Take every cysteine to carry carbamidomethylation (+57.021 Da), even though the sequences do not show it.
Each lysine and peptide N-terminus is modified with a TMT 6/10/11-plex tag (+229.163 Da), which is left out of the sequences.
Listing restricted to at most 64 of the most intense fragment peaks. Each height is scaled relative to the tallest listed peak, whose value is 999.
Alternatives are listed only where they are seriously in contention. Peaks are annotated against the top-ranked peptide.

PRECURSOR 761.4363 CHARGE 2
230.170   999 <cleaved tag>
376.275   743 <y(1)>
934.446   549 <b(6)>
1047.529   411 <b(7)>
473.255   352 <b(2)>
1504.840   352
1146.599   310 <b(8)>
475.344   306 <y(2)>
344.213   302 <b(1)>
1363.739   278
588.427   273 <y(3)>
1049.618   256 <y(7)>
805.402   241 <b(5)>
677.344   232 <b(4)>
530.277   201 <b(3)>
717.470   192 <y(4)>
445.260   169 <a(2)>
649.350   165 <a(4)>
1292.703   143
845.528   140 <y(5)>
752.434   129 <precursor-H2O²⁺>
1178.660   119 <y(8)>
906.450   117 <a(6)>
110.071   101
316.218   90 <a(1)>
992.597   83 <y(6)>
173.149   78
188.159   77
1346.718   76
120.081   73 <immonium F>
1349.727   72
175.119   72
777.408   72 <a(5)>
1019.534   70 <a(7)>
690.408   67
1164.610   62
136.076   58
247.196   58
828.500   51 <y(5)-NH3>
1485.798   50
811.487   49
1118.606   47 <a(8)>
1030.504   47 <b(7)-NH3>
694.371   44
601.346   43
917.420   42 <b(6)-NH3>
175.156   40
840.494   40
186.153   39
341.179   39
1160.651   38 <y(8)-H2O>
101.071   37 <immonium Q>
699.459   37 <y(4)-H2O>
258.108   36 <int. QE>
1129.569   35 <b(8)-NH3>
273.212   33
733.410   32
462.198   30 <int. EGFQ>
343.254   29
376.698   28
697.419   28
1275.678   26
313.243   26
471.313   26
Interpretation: NEGFQELVK, confident, 99%
Mods: only the fixed ones; Molecular formula: C63[13C]8H114N14[15N]2O20; Share of listed intensity explained: 77%; Backbone bonds with an ion: 8 of 8; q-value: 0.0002; From protein: Elongation factor Ts (tsf, P64054); Residues: 86-94; Residues the ladder does not order: none

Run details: Sample source (organism): Staphylococcus aureus. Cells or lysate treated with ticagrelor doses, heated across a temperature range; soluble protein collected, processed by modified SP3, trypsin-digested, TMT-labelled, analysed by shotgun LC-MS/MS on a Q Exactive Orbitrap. Sample conditions: tmt mix: ticagrelor doses and temperatures (2D thermal proteome profiling). The proteins had been digested by trypsin. Acquisition instrument: Q Exactive.